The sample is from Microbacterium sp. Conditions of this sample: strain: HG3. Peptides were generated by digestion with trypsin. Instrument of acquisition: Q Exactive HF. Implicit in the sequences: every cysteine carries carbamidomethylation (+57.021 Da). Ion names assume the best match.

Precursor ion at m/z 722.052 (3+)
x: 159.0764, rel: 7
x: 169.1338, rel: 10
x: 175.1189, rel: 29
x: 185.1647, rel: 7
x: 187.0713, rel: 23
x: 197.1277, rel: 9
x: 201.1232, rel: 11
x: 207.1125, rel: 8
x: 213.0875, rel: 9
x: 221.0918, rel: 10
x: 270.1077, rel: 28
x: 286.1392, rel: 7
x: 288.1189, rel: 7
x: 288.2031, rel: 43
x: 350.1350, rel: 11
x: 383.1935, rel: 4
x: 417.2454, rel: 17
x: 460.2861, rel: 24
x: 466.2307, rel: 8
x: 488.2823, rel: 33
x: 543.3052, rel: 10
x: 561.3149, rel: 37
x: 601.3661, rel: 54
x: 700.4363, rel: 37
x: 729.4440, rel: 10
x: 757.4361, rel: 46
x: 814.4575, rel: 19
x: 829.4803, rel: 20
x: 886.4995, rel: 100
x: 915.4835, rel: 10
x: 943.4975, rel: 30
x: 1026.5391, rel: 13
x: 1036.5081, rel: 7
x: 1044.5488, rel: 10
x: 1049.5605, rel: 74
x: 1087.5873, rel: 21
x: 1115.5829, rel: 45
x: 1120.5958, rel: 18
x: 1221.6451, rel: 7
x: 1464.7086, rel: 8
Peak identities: 159.0764 internal GE-CO; 169.1338 internal PV-CO; 175.1189 y1; 187.0713 internal GE; 197.1277 internal PV; 221.0918 internal YG; 270.1077 internal GET-H2O; 286.1392 internal VGE; 288.1189 internal GET; 288.2031 y2; 350.1350 internal YGE; 383.1935 internal PVGE; 417.2454 y3; 488.2823 y4; 543.3052 b5-H2O; 561.3149 b5; 601.3661 y5; 700.4363 y6; 729.4440 a7; 757.4361 b7; 814.4575 b8; 829.4803 y7; 886.4995 y8; 943.4975 b9; 1026.5391 b10-H2O; 1044.5488 b10; 1049.5605 y9; 1087.5873 a11; 1115.5829 b11; 1120.5958 y10; 1221.6451 y11; 1464.7086 b14
Call: RVGFTPVGETAYGEVIAEIR (firm)
Chemical formula: C97H154N26O30
Monoisotopic mass: 2163.1324 Da
Share of listed intensity explained: 91%
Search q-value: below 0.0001
Precursor neutral mass: 2163.134 Da
Residues the ladder does not order: R1-T5, P6-V7